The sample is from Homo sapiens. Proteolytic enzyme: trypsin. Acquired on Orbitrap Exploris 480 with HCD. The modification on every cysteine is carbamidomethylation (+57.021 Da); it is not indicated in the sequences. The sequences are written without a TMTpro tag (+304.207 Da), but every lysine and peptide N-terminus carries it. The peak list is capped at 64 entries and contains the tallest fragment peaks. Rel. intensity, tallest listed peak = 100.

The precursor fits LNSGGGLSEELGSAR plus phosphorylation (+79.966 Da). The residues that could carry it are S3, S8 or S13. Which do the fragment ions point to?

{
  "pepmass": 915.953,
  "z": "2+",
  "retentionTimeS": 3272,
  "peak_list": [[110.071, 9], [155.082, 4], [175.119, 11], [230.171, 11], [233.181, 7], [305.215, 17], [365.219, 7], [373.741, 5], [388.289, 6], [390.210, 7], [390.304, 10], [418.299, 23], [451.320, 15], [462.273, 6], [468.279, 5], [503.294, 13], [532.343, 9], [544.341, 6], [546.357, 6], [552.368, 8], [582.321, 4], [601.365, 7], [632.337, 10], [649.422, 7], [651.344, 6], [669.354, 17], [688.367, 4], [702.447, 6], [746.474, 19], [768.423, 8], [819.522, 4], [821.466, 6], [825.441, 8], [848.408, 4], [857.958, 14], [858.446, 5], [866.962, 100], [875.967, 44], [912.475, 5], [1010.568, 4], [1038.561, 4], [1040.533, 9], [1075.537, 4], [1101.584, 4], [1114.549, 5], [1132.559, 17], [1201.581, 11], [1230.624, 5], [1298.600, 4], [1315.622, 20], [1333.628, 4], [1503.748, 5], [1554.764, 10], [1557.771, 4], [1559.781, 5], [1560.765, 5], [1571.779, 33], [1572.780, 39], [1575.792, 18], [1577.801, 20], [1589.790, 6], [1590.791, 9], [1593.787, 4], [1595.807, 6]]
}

The site is S3: LNS[+79.9663]GGGLSEELGSAR. Checked against y(8) at 848.408, y(11) at 1075.537 and y(12) at 1132.559: S3 fits, no fit for S8. Looking at y(5) at 503.294, y(6) at 632.337 and y(12) at 1132.559, the match is with S3, not with S13.

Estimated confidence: near certain
Labelled peaks: y(1) at 175.119, whole tag at 305.215, y(4) at 390.210, a(1) at 390.304, b(1) at 418.299, y(5) at 503.294, b(2) at 532.343, b(3)-H3PO4 at 601.365, y(6) at 632.337, y(8) at 848.408, prec-H3PO4 2+ at 866.962, y(11) at 1075.537, b(9)-H3PO4 at 1101.584, y(12)-H2O at 1114.549, y(12) at 1132.559, y(13)-H3PO4 at 1201.581, b(10)-H3PO4 at 1230.624, y(14)-H3PO4 at 1315.622